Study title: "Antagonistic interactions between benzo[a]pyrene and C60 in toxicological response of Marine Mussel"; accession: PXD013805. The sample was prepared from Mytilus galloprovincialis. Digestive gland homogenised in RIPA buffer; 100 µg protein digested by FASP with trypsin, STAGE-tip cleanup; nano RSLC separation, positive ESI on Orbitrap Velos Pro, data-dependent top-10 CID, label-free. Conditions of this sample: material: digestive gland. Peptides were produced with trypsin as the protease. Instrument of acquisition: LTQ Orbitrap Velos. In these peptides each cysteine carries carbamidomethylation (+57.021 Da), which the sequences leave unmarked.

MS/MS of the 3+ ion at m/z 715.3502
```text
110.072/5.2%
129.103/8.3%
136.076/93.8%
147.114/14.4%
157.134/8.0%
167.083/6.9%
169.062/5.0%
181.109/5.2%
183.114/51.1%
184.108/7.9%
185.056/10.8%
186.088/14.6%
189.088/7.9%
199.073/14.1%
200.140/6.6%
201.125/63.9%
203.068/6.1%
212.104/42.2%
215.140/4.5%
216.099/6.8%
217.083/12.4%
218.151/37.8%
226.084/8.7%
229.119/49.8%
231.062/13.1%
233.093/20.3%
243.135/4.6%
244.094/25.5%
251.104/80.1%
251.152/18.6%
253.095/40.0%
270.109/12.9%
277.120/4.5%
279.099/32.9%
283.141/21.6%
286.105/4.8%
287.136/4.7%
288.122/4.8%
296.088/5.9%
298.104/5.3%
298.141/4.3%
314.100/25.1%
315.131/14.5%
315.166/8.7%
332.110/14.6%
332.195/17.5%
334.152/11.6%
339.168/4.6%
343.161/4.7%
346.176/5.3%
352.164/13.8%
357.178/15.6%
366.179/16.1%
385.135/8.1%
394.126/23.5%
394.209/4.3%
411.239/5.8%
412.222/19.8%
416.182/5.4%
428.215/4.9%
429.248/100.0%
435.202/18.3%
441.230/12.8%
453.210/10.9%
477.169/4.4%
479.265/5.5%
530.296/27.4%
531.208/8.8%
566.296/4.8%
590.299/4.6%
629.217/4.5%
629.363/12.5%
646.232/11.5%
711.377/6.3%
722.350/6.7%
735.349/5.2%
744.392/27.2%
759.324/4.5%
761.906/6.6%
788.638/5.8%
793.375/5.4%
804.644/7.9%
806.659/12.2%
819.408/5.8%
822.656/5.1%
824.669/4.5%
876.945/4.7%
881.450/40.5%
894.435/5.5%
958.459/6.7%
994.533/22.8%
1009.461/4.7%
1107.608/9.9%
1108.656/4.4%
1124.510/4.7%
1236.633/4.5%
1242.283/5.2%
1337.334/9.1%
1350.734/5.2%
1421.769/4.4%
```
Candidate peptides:
  LDYDDTANELLHDVTPNAK - 99%
PTMs: none | Elemental formula: C92H142N24O35 | Calculated monoisotopic mass: 2143.0069 Da | Bonds covered: 13 of 18 | Protein: Suppressor of tumorigenicity protein 13 (MGAL_10B089954, A0A8B6DGK3) | Location: 212-230 | Protein's organism: Mytilus galloprovincialis | Observed mass: 2143.029 Da
Assignments:
429.25 y(4)
136.08 imm. Y
201.13 a(2)
229.12 b(2)
881.45 y(8)
218.15 y(2)
530.30 y(5)
744.39 y(7)
314.10 int. DDT-H2O
394.13 int. DYD
994.53 y(9)
283.14 int. PNA
412.22 y(4)-NH3
332.20 y(3)
366.18 int. LHD
357.18 int. NEL
332.11 int. DDT
315.13 int. ANE
147.11 y(1)
352.16 int. HDV
270.11 int. DTA-H2O
441.23 y(8)++
629.36 y(6)
453.21 int. HDVT
315.17 y(3)-NH3
129.10 y(1)-H2O
958.46 y(17)++
761.91 y(14)++
200.14 y(2)-H2O
711.38 y(13)++
411.24 y(4)-H2O
819.41 y(15)++
479.27 int. LLHD
416.18 int. TANE
110.07 imm. H
428.22 int. ANEL
288.12 int. DTA
287.14 int. TAN
339.17 int. NEL-H2O